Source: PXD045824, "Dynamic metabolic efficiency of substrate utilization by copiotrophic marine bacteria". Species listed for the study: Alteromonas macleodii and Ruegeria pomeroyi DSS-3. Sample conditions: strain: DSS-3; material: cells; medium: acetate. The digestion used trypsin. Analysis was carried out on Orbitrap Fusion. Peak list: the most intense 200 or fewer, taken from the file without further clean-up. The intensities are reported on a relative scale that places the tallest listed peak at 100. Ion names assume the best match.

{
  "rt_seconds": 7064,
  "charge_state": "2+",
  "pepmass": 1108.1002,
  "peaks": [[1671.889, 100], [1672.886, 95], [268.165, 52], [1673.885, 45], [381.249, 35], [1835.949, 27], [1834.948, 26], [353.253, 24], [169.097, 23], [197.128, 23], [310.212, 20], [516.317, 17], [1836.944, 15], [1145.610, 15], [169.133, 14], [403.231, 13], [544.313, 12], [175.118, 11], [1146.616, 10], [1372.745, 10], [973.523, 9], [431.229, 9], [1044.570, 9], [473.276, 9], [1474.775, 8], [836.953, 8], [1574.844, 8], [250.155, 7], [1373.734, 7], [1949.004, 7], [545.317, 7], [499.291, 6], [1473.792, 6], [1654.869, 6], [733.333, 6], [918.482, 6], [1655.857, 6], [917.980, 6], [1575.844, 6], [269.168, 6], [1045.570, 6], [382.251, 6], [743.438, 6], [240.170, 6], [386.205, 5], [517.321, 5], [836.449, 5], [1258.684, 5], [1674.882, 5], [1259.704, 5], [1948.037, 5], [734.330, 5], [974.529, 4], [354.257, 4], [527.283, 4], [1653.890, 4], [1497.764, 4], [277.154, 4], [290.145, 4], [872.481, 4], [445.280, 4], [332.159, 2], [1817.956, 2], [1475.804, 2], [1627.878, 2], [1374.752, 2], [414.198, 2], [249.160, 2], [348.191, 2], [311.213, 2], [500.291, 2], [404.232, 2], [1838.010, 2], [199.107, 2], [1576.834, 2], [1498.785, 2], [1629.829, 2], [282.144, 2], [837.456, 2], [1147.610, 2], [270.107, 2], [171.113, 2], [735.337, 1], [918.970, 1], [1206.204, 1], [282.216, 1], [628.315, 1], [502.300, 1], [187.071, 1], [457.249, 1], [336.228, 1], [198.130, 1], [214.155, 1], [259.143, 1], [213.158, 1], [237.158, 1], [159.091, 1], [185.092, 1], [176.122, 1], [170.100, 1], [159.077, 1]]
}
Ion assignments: 175.118 = y1, 290.145 = y2, 403.231 = y3, 502.300 = y4, 743.438 = y6, 872.481 = y7, 973.523 = y8, 1044.570 = y9, 1145.610 = y10, 1258.684 = y11, 1372.745 = y12, 1473.792 = y13, 1574.844 = y14, 1671.889 = y15, 836.449 = y15++, 1834.948 = y16, 917.980 = y16++, 1948.037 = y17, 169.097 = b2, 268.165 = b3, 381.249 = b4, 544.313 = b5, 386.205 = y3-NH3, 1653.890 = y15-H2O, 1654.869 = y15-NH3, 250.155 = b3-H2O, 240.170 = a3, 353.253 = a4, 516.317 = a5, 169.133 = int PV-CO, 171.113 = int PT-CO, 197.128 = int PV, 199.107 = int PT, 213.158 = int VI, 249.160 = int IY-CO, 277.154 = int IY, 310.212 = int PVI, 414.198 = int PTTN, 473.276 = int PVIY, 527.283 = int PTTNL, 170.100 = b2 isotope, 176.122 = y1 isotope, 198.130 = int PV isotope, 269.168 = b3 isotope, 311.213 = int PVI isotope, 354.257 = a4 isotope, 382.251 = b4 isotope, 404.232 = y3 isotope, 517.321 = a5 isotope, 545.317 = b5 isotope, 836.953 = y15++ isotope, 837.456 = y15++ 2nd isotope, 918.482 = y16++ isotope, 974.529 = y8 isotope, 1045.570 = y9 isotope, 1146.616 = y10 isotope, 1147.610 = y10 2nd isotope, 1575.844 = y14 isotope, 1576.834 = y14 2nd isotope, 1672.886 = y15 isotope, 1673.885 = y15 2nd isotope, 1674.882 = y15 3rd isotope, 1835.949 = y16 isotope, 1836.944 = y16 2nd isotope
Possible identities:
  APVIYPTTNLTATEQLVLDR: 99%
Mods: none | Calculated monoisotopic mass: 2214.1896 Da | Precursor error: -1.7 ppm | Share of listed intensity explained: 88% | Backbone bonds with an ion: 17 of 19 | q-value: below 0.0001 | Protein match: Aminotransferase, class III family (SPO1166, Q5LU89) | Protein positions: 2-21 | Taxon: Ruegeria pomeroyi